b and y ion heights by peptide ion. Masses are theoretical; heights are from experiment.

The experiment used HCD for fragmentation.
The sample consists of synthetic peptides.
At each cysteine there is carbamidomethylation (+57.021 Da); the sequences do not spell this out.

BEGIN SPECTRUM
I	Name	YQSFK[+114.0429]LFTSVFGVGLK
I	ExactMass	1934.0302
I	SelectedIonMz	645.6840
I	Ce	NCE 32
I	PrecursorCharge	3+
mass/charge,Intensity,Ion
147.113,11,y(1)
159.113,8,y(3)^2
260.197,6,y(2)
292.129,63,b(2)
310.692,3,y(6)^2
317.218,32,y(3)
379.161,11,b(3)
384.687,2,b(5)^2
416.287,10,y(4)
441.229,2,b(6)^2
473.308,41,y(5)
526.230,4,b(4)
565.287,2,b(8)^2
608.803,1,b(9)^2
620.377,100,y(6)
705.411,8,y(12)^2
719.445,36,y(7)
768.367,10,b(5)
778.945,3,y(13)^2
806.477,77,y(8)
822.461,4,y(14)^2
838.428,6,b(14)^2
881.452,15,b(6)
907.525,82,y(9)
1028.520,3,b(7)
1054.593,45,y(10)
1167.677,21,y(11)
1409.815,1,y(12)
END SPECTRUM

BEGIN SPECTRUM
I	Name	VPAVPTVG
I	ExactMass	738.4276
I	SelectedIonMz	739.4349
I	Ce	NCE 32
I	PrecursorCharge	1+
mass/charge,Intensity,Ion
175.108,6,y(2)
197.128,11,b(2)
268.166,100,b(3)
276.155,7,y(3)
367.234,41,b(4)
373.208,92,y(4)
472.277,5,y(5)
565.334,7,b(6)
640.366,5,y(7)
664.403,4,b(7)
END SPECTRUM

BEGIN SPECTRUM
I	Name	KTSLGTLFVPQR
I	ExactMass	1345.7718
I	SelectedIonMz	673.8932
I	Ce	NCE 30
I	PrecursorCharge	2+
mass/charge,Intensity,Ion
175.119,27,y(1)
230.150,29,b(2)
303.178,3,y(2)
317.182,10,b(3)
400.230,100,y(3)
430.266,19,b(4)
487.287,9,b(5)
499.299,30,y(4)
588.335,10,b(6)
646.367,61,y(5)
701.419,14,b(7)
759.451,33,y(6)
848.488,9,b(8)
860.499,31,y(7)
917.520,93,y(8)
947.556,27,b(9)
1030.604,26,y(9)
1117.636,74,y(10)
1172.667,3,b(11)
1218.684,53,y(11)
END SPECTRUM

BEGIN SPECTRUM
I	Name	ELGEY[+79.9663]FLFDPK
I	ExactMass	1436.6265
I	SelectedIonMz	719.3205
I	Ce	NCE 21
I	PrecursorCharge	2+
mass/charge,Intensity,Ion
147.113,1,y(1)
243.134,16,b(2)
244.166,78,y(2)
300.155,1,b(3)
359.193,44,y(3)
429.198,3,b(4)
506.261,31,y(4)
569.746,16,y(8)^2
598.257,100,y(9)^2
619.345,20,y(5)
654.799,7,y(10)^2
672.228,4,b(5)
766.413,27,y(6)
819.296,2,b(6)
932.380,4,b(7)
1009.443,36,y(7)
1079.448,8,b(8)
1138.486,5,y(8)
1194.475,19,b(9)
1195.507,47,y(9)
END SPECTRUM

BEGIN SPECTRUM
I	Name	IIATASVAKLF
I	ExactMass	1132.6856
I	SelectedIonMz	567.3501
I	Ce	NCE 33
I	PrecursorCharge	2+
mass/charge,Intensity,Ion
166.086,15,y(1)
227.175,100,b(2)
279.170,12,y(2)
298.213,21,b(3)
399.260,6,b(4)
407.265,31,y(3)
470.297,2,b(5)
478.302,25,y(4)
577.371,8,y(5)
656.398,1,b(7)
664.403,21,y(6)
727.435,2,b(8)
735.440,16,y(7)
836.488,19,y(8)
855.530,4,b(9)
907.525,56,y(9)
968.614,3,b(10)
1020.609,6,y(10)
END SPECTRUM

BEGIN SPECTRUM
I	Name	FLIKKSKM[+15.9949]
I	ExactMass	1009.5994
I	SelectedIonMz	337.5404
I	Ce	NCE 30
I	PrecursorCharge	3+
mass/charge,Intensity,Ion
166.053,29,y(1)
261.160,9,b(2)
294.148,16,y(2)
319.189,51,y(5)^2
375.731,65,y(6)^2
381.180,41,y(3)
432.273,56,y(7)^2
509.275,82,y(4)
637.370,100,y(5)
750.454,16,y(6)
END SPECTRUM

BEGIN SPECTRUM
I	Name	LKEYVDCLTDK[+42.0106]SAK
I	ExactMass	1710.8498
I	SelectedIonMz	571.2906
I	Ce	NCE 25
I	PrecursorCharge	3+
mass/charge,Intensity,Ion
147.113,2,y(1)
218.150,2,y(2)
242.186,7,b(2)
305.182,6,y(3)
346.185,19,y(6)^2
374.697,5,b(6)^2
402.727,7,y(7)^2
454.713,8,b(7)^2
475.287,8,y(4)
482.742,7,y(8)^2
511.255,4,b(8)^2
534.292,4,b(4)
540.255,4,y(9)^2
561.779,5,b(9)^2
589.790,1,y(10)^2
590.314,27,y(5)
633.361,8,b(5)
671.321,1,y(11)^2
691.362,100,y(6)
735.843,1,y(12)^2
748.388,10,b(6)
799.890,5,y(13)^2
804.446,23,y(7)
908.418,33,b(7)
964.477,5,y(8)
1021.502,9,b(8)
1079.504,3,y(9)
END SPECTRUM

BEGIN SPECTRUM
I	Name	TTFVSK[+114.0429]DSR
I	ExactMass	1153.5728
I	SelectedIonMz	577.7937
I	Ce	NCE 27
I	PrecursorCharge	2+
mass/charge,Intensity,Ion
203.103,30,b(2)
262.151,25,y(2)
350.171,20,b(3)
353.678,4,y(5)^2
377.178,8,y(3)
403.212,4,y(6)^2
449.239,9,b(4)
476.746,53,y(7)^2
527.270,13,y(8)^2
536.271,2,b(5)
619.316,13,y(4)
706.348,100,y(5)
778.409,2,b(6)
805.416,63,y(6)
893.436,7,b(7)
952.485,74,y(7)
1053.532,3,y(8)
END SPECTRUM

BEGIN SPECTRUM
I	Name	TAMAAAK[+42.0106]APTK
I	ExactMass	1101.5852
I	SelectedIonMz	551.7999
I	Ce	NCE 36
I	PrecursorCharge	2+
mass/charge,Intensity,Ion
147.113,10,y(1)
173.092,72,b(2)
248.160,10,y(2)
304.133,25,b(3)
329.200,2,y(6)^2
345.213,100,y(3)
364.719,3,y(7)^2
375.170,7,b(4)
416.250,50,y(4)
446.207,2,b(5)
586.356,25,y(5)
657.393,52,y(6)
728.430,86,y(7)
799.467,74,y(8)
930.508,26,y(9)
1001.545,2,y(10)
END SPECTRUM

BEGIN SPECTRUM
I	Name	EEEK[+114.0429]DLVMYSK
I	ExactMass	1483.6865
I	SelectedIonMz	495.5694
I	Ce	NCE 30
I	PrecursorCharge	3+
mass/charge,Intensity,Ion
147.113,12,y(1)
199.108,1,y(3)^2
234.145,43,y(2)
259.092,5,b(2)
264.628,4,y(4)^2
314.162,4,y(5)^2
397.208,45,y(3)
528.249,100,y(4)
549.287,2,y(8)^2
627.317,49,y(5)
630.273,1,b(4)
740.401,7,y(6)
745.300,3,b(5)
855.428,5,y(7)
858.384,5,b(6)
957.452,1,b(7)
END SPECTRUM

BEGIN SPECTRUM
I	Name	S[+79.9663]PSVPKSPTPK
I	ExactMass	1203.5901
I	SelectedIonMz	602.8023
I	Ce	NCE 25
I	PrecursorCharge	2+
mass/charge,Intensity,Ion
147.113,2,y(1)
244.166,22,y(2)
265.058,7,b(2)
352.090,4,b(3)
377.727,11,y(7)^2
427.261,9,y(8)^2
442.266,2,y(4)
451.159,6,b(4)
470.777,51,y(9)^2
519.303,78,y(10)^2
529.298,5,y(5)
657.393,2,y(6)
754.446,100,y(7)
853.514,15,y(8)
940.546,3,y(9)
961.439,6,b(9)
END SPECTRUM

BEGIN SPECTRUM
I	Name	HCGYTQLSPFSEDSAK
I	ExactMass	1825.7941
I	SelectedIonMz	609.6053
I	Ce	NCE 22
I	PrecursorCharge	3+
mass/charge,Intensity,Ion
147.113,1,y(1)
298.097,1,b(2)
305.182,1,y(3)
310.118,3,b(5)^2
374.148,13,b(6)^2
420.209,1,y(4)
430.690,33,b(7)^2
440.706,72,y(8)^2
474.206,44,b(8)^2
484.222,23,y(9)^2
518.182,5,b(4)
540.764,1,y(10)^2
549.251,2,y(5)
596.266,1,b(10)^2
619.229,6,b(5)
636.284,10,y(6)
747.288,48,b(6)
783.352,8,y(7)
860.372,20,b(7)
880.405,100,y(8)
947.404,23,b(8)
967.437,25,y(9)
1080.521,6,y(10)
END SPECTRUM